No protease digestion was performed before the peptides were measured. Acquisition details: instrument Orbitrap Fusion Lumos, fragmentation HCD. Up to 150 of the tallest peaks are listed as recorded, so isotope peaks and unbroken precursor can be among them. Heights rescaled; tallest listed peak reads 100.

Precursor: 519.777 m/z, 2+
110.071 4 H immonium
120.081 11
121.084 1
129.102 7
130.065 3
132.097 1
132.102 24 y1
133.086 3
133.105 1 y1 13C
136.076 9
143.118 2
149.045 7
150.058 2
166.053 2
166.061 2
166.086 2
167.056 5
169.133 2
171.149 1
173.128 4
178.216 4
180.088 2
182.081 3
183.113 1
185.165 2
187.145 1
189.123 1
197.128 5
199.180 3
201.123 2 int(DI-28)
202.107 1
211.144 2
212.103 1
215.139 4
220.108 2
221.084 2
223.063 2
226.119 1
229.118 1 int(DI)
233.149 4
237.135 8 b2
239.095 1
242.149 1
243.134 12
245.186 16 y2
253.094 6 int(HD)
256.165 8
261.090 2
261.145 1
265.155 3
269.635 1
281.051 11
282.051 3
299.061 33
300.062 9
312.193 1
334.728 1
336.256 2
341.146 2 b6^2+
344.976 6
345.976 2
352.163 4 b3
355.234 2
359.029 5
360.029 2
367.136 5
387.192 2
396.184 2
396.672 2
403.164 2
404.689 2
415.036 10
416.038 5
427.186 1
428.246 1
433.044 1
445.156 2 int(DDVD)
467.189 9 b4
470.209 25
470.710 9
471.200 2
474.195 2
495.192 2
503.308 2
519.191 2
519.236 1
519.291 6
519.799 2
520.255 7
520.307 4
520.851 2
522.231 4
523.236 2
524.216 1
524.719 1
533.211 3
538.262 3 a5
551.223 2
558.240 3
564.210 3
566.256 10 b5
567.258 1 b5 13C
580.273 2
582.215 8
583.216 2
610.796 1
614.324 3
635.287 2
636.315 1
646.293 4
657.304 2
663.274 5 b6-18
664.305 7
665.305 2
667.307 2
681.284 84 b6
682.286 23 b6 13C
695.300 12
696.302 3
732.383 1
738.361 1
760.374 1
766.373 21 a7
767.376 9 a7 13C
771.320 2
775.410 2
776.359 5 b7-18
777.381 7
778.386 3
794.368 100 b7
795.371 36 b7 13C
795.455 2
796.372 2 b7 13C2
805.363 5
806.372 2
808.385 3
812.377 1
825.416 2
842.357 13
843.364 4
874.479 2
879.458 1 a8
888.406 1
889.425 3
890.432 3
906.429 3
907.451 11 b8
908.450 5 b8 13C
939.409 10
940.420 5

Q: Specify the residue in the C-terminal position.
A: Leucine or isoleucine, written L/I.

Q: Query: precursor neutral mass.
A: 1037.539 Da, obtained as 2 × (m/z − 1.00728).

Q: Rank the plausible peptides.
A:
* VHDDVDIIL | 0.99

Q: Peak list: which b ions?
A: b2, b3, b4, b5, b6, b7 and b8.

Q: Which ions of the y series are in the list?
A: y1 and y2.

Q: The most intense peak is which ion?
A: The identity of the m/z 794.368 peak is b7: the first 7 residues (VHDDVDI), charge 1+.

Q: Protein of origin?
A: Costars family protein ABRACL (ABRACL, Q9P1F3), residues 70 to 78.